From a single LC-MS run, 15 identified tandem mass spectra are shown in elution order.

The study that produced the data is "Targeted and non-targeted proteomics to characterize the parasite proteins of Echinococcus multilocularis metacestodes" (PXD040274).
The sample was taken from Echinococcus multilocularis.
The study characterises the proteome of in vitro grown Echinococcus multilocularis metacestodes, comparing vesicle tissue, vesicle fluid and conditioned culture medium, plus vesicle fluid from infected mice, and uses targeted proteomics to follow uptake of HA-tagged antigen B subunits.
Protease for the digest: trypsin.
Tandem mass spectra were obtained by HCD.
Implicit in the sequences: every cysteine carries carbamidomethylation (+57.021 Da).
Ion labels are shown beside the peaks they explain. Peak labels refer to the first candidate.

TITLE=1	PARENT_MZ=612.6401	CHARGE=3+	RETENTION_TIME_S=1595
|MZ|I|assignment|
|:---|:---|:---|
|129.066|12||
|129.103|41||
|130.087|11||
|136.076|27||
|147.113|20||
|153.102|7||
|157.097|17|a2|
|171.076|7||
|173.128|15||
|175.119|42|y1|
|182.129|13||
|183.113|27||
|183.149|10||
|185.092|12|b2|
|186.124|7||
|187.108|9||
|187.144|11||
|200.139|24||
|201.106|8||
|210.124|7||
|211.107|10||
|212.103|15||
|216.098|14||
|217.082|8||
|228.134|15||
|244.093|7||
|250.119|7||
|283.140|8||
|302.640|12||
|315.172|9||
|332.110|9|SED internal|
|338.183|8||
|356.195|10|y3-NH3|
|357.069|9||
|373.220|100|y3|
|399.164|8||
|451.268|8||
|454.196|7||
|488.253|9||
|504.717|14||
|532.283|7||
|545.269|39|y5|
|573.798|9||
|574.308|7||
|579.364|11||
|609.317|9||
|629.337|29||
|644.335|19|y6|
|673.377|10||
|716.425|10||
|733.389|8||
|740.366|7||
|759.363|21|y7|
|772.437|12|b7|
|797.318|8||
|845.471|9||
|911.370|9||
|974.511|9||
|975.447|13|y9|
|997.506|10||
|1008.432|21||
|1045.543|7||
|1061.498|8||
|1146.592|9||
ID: SPFKVNVSSEDVGDPTR via the M+2 peak [0.99]
Mods: none; Elemental formula: C78H124N22O29; Cleavages seen: 8 of 16
Probably co-isolated: QVQDFATAEEHKLYR (3+), giving b2 = 228.134, y2 = 338.183, y3 = 451.268, y4 = 579.364, y5 = 716.425, y7 = 974.511, y8 = 1045.543, y9 = 1146.592

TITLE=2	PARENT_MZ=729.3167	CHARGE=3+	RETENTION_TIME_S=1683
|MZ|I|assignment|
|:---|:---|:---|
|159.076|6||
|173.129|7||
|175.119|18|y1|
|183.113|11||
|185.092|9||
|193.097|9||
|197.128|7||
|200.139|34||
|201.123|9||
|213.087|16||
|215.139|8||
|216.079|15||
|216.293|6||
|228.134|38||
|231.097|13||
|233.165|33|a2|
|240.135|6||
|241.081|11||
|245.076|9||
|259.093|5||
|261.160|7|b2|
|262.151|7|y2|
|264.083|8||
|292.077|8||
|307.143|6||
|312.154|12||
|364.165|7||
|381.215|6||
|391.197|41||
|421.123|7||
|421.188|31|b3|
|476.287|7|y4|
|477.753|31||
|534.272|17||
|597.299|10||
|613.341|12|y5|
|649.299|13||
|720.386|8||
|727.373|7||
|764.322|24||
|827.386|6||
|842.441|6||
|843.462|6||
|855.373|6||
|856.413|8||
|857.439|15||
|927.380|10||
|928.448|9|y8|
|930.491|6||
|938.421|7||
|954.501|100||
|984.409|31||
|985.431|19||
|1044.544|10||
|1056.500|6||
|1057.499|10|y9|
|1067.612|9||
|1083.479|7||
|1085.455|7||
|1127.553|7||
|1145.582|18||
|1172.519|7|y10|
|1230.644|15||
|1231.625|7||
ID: FICMETTEDEAEDHTISR via the M+2 peak [0.99]
Mods: only the fixed ones; Elemental formula: C89H138N24O36S2; Cleavages seen: 9 of 17

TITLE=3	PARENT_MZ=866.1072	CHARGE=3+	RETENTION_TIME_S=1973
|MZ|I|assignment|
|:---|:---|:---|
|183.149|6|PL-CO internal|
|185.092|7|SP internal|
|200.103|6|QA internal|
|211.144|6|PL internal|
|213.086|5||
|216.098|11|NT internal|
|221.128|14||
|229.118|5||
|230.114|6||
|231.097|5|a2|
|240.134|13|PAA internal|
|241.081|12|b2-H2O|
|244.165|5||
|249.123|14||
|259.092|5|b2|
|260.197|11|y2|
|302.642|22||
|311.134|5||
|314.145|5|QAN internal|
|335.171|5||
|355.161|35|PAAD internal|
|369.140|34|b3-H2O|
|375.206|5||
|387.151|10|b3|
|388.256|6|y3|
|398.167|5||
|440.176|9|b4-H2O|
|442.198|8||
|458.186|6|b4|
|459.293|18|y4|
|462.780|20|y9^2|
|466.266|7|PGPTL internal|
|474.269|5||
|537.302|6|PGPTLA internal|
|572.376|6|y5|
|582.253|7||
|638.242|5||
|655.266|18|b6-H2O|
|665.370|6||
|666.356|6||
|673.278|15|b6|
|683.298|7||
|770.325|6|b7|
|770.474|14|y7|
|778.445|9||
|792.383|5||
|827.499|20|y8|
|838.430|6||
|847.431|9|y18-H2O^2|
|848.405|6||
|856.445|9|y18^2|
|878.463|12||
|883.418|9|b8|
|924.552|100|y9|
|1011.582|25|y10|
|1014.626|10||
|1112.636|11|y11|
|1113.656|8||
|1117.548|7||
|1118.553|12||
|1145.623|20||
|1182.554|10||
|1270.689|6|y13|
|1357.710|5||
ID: EEQANTPLPAADSGTTSPGPTLAQLK via the M+2 peak [0.99]
Mods: none; Elemental formula: C110H180N30O42; Cleavages seen: 16 of 25

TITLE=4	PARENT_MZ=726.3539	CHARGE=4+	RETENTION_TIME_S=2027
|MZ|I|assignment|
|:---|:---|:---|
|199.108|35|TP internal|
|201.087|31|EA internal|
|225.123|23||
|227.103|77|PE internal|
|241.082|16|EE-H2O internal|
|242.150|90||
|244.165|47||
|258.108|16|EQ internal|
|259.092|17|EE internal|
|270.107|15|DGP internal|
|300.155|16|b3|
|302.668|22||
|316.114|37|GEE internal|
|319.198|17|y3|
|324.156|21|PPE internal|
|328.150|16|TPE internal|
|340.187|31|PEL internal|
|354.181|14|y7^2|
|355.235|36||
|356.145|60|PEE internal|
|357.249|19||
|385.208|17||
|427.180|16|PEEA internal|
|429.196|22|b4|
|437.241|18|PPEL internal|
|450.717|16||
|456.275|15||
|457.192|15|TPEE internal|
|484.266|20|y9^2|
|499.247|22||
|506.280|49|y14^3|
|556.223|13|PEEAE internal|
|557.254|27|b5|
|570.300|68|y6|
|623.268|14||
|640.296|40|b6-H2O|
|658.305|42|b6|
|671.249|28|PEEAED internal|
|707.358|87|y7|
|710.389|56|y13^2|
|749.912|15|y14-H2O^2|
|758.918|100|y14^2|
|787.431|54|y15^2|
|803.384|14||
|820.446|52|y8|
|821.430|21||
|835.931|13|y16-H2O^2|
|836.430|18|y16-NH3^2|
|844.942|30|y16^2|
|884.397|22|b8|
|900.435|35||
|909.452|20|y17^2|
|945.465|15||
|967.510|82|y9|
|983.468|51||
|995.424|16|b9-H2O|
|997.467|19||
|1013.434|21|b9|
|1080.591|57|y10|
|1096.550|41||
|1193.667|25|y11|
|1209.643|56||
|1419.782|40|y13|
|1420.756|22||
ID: IGEEQTPEEAEDGPPELLFIHGGHTAK via the M+1 peak [0.99]
Mods: none; Elemental formula: C127H193N33O45; Cleavages seen: 18 of 26

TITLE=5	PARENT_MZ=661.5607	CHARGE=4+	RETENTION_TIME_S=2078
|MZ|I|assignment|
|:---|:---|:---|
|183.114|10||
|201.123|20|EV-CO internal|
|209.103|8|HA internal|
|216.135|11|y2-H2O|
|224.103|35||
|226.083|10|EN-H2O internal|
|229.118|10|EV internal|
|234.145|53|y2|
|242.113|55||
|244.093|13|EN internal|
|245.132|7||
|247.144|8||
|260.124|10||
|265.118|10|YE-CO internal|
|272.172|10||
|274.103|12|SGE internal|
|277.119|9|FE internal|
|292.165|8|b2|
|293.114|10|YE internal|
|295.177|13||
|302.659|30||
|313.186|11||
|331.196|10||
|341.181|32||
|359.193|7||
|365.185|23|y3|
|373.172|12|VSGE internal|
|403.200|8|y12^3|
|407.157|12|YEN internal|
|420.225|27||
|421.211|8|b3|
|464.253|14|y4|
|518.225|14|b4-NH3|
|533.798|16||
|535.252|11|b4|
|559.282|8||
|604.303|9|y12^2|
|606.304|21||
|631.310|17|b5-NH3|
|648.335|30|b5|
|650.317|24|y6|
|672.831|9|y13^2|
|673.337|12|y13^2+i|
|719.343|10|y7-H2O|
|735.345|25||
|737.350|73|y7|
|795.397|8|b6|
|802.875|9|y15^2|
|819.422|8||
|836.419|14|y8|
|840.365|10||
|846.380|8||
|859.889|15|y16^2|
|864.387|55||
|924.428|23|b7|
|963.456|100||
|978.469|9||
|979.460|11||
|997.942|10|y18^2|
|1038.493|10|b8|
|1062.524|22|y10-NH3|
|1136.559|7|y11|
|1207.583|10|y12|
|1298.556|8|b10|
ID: KYENLFENMEHAGDKVSGEVMSK via the M+1 peak [0.99]
Mods: none; Elemental formula: C113H176N30O39S2; Cleavages seen: 16 of 22

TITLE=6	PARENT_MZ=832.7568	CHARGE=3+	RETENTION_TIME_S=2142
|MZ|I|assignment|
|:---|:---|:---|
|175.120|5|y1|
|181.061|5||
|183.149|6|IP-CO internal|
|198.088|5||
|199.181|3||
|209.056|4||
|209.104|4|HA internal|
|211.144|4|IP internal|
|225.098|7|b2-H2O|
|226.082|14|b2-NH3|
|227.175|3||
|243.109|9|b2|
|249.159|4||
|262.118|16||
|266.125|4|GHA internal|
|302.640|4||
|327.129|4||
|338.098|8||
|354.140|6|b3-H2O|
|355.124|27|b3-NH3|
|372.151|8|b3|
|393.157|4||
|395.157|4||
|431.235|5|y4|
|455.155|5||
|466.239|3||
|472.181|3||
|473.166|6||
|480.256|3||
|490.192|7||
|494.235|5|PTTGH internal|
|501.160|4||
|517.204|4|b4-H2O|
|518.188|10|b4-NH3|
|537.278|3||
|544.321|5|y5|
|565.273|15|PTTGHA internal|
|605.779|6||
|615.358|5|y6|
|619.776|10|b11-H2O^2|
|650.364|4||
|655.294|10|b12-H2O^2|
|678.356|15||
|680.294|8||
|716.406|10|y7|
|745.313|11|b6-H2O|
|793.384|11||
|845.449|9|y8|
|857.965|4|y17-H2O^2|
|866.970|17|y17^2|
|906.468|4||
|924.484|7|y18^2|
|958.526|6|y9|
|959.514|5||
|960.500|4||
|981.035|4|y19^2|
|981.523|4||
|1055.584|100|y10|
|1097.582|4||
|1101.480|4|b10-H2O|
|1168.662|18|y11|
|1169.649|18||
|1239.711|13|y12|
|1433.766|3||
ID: QNEYIDPTTGHAIPLETALAQGR via the M+1 peak [0.99]
Mods: none; Elemental formula: C108H171N31O37; Cleavages seen: 15 of 22

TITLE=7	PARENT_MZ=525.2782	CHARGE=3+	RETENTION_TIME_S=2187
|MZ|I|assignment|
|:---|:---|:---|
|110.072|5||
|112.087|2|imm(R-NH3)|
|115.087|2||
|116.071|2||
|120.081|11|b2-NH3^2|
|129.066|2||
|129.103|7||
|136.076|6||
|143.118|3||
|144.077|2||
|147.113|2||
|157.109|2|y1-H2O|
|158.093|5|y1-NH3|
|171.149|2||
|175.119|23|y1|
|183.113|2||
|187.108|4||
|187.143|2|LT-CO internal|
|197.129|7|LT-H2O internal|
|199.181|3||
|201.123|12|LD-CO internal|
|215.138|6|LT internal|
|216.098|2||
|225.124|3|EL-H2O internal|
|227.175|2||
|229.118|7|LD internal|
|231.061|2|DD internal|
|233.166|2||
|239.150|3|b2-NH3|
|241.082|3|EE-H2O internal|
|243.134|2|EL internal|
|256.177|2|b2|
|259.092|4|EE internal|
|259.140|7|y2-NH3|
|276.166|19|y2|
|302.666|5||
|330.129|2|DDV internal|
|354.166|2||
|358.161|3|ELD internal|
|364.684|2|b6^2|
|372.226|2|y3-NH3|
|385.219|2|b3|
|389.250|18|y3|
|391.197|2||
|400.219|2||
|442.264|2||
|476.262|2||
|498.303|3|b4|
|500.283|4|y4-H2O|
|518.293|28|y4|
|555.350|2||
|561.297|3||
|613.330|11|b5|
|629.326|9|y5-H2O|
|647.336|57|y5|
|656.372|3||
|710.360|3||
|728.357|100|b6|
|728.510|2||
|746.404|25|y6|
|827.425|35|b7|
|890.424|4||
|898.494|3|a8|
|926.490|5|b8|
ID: VRELDDVVEELTR via the M+1 peak [0.99]
Mods: none; Elemental formula: C66H113N19O25; Cleavages seen: 11 of 12

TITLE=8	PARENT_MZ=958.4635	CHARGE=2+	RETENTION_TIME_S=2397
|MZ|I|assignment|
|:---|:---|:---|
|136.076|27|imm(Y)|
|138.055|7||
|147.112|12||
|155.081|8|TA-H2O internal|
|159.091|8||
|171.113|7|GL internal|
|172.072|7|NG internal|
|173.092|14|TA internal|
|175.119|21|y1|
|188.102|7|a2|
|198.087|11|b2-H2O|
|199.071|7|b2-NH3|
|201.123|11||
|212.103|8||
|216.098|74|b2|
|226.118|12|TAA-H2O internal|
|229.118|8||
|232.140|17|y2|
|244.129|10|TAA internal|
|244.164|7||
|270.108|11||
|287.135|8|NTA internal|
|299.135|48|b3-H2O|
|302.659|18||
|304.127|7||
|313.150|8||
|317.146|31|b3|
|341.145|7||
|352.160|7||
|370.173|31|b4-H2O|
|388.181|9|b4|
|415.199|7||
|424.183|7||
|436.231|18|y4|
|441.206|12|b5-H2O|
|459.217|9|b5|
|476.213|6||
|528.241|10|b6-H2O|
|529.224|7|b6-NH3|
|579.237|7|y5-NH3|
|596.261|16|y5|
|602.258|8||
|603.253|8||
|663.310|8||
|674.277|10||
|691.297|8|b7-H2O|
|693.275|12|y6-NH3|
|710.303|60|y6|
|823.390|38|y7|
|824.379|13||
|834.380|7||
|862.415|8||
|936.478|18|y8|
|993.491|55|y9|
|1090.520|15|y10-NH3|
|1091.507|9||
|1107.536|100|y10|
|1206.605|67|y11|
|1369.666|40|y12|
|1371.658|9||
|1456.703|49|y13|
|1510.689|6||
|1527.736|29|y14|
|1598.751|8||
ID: TNTAASYVNGLINCGFGR via the M+1 peak [0.99]
Mods: only the fixed ones; Elemental formula: C81H127N25O27S; Cleavages seen: 15 of 17

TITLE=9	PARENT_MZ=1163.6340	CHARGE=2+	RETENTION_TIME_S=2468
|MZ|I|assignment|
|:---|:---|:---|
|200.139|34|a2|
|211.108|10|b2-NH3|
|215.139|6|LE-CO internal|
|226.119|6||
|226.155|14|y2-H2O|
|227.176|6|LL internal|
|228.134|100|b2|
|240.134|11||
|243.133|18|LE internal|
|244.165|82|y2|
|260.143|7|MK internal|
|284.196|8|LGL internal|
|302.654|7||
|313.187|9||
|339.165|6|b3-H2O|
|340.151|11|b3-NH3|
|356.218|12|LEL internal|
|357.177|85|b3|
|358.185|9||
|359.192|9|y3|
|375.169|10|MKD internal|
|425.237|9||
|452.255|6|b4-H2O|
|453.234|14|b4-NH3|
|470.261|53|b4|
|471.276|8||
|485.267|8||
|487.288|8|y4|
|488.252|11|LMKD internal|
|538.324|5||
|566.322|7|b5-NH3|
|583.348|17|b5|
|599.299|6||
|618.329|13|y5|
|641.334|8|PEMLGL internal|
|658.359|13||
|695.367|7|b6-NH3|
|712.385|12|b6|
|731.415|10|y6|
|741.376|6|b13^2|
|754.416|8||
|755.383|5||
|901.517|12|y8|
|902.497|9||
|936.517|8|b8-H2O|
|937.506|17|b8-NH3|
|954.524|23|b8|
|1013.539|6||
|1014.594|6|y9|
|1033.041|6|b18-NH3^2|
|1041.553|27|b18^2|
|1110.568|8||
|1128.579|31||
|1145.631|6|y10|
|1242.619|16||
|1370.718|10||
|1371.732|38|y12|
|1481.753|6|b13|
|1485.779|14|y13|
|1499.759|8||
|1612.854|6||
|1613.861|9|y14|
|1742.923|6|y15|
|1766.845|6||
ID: NLELLEKNPEMLGLLMKDPK via the M+1 peak [0.99]
Mods: none; Elemental formula: C103H177N25O31S2; Cleavages seen: 16 of 19

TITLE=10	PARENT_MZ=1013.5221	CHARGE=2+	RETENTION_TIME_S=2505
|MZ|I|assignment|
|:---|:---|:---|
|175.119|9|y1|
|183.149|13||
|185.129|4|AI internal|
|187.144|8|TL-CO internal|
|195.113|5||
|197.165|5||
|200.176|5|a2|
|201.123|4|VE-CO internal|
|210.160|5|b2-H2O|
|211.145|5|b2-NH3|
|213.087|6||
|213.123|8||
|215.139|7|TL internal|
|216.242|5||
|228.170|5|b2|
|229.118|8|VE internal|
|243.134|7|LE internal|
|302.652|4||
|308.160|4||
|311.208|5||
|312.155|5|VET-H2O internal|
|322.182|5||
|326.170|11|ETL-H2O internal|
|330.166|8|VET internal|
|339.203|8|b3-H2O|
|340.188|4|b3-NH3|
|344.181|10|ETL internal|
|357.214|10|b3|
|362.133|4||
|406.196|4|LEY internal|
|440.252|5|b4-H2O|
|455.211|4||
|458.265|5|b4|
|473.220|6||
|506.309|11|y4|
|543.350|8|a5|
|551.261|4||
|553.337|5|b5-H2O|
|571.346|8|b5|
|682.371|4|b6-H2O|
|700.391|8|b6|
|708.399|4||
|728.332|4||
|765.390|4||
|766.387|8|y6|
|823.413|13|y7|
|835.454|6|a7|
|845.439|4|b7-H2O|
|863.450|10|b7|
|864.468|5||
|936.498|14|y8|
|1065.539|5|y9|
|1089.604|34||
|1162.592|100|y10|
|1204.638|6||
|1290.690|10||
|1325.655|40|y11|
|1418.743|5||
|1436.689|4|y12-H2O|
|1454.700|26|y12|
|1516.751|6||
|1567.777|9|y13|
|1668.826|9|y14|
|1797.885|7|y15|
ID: KVETLEYPELGMEAIFR via the M+1 peak [0.99]
Mods: none; Elemental formula: C92H145N21O28S; Cleavages seen: 12 of 16

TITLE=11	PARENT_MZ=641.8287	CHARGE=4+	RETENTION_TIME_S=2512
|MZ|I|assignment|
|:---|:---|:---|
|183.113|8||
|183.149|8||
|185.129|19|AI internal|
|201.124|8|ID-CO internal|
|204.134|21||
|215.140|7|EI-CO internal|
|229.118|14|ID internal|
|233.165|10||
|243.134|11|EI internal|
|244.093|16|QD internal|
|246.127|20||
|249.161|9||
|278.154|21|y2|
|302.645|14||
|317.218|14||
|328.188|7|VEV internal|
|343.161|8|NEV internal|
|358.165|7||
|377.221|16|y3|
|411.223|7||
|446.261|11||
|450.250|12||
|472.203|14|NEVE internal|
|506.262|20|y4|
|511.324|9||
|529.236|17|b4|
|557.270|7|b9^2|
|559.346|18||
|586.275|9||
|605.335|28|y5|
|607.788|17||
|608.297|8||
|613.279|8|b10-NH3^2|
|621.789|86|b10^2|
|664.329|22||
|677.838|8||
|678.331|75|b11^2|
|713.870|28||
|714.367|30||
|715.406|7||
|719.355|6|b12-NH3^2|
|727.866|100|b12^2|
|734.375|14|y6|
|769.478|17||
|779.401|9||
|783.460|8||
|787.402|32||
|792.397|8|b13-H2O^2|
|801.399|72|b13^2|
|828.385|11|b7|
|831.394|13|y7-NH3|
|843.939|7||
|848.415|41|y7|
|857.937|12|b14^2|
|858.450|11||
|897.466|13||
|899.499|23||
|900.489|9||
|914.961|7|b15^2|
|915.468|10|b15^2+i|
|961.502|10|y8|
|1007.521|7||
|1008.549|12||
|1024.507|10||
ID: ERQDAIDREEIVFLNEVEVMK via the M+2 peak [0.99]
Mods: none; Elemental formula: C110H180N30O38S; Cleavages seen: 13 of 20

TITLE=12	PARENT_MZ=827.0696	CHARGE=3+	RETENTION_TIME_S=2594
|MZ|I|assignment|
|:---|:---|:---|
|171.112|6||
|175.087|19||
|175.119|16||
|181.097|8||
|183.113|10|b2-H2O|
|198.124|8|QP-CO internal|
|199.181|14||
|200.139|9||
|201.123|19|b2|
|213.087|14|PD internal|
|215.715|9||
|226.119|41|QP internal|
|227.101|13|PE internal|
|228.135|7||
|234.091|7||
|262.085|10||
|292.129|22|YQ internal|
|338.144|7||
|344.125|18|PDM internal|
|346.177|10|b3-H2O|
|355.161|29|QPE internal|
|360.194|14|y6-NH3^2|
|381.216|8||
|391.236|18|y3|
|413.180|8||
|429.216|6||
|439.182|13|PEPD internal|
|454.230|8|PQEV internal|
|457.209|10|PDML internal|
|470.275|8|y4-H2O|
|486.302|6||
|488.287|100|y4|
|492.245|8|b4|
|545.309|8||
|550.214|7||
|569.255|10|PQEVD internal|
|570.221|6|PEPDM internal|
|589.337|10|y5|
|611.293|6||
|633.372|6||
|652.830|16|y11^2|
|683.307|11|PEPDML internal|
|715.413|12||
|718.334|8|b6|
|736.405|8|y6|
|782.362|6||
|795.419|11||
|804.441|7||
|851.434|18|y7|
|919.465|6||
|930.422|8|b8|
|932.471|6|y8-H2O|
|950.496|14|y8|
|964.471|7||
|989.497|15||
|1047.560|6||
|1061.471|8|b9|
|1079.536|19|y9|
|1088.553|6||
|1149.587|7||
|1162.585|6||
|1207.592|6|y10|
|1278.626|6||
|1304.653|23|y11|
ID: VTYQPEPDMLPQEVDFTPPFK via the M+1 peak [0.99]
Mods: none; Elemental formula: C115H168N24O35S; Cleavages seen: 14 of 20

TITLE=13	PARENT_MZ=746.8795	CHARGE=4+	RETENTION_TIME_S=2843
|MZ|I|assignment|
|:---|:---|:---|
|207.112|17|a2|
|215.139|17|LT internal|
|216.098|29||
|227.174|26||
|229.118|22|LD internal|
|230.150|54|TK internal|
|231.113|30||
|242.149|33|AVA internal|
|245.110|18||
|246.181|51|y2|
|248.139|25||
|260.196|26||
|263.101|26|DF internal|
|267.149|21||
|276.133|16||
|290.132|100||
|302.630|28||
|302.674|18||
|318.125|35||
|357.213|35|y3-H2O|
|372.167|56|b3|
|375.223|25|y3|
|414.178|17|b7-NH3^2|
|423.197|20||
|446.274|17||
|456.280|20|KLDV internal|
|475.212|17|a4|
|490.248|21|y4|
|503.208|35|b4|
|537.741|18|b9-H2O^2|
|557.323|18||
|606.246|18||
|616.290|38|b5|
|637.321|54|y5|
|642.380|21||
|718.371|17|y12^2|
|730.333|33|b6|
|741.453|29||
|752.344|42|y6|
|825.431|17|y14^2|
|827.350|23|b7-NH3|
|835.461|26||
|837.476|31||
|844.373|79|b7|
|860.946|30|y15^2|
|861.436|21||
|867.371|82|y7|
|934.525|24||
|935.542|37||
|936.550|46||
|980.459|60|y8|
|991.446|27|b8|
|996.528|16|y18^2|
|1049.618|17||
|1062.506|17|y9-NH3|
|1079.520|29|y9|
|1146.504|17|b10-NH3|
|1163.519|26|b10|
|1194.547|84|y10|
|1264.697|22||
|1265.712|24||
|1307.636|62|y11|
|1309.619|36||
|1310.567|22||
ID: YAHMINNFTAVALTKLDVLDDFDEVK via the M+2 peak [0.99]
Mods: none; Elemental formula: C135H208N32O42S; Cleavages seen: 20 of 25

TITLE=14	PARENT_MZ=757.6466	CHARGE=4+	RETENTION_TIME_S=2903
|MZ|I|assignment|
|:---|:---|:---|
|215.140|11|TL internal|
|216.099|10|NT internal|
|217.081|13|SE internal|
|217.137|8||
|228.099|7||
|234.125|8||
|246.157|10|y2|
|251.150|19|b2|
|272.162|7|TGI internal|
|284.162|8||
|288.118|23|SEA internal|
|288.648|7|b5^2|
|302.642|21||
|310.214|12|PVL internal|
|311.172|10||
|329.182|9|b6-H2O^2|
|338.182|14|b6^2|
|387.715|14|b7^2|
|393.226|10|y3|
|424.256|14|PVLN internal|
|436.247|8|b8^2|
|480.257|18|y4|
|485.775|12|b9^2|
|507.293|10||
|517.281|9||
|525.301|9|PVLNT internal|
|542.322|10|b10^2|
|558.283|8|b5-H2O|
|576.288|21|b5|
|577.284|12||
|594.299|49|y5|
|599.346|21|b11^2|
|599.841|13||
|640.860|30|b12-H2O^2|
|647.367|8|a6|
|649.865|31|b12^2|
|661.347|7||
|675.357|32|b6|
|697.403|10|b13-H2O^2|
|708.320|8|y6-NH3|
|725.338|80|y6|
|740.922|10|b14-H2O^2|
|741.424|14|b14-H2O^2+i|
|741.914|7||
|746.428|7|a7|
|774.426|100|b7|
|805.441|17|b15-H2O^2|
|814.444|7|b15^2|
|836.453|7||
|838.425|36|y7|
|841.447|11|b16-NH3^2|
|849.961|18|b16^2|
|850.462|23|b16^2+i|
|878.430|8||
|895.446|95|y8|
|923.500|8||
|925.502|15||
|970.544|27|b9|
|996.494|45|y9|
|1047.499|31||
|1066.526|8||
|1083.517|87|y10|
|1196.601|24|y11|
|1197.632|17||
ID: IHTSHVVPVLNTLSEAMISTGIMNSFAR via the M+2 peak [0.99]
Mods: none; Elemental formula: C132H217N37O40S2; Cleavages seen: 21 of 27

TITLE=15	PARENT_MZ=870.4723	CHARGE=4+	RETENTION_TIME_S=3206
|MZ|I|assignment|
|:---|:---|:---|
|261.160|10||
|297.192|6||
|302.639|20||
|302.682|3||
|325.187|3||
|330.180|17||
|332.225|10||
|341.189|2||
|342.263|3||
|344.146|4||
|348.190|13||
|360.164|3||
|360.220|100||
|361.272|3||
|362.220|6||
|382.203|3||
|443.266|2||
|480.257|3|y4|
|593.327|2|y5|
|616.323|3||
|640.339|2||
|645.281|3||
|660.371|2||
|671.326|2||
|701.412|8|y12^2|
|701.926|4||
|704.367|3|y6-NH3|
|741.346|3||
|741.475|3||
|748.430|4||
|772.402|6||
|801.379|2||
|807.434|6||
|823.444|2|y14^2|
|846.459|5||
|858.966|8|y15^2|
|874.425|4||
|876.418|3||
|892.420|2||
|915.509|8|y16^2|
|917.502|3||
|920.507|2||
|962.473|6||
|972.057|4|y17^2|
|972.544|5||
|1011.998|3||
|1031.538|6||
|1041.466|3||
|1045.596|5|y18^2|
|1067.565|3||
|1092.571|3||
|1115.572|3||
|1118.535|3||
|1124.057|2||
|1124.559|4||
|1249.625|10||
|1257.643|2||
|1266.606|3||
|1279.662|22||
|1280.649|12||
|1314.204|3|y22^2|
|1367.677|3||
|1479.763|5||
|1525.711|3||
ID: FAGVPEHLINYFFLLAEDVRQLLAQLGFTR via the M+1 peak [0.90]
Mods: none; Elemental formula: C165H249N41O42; Cleavages seen: 9 of 29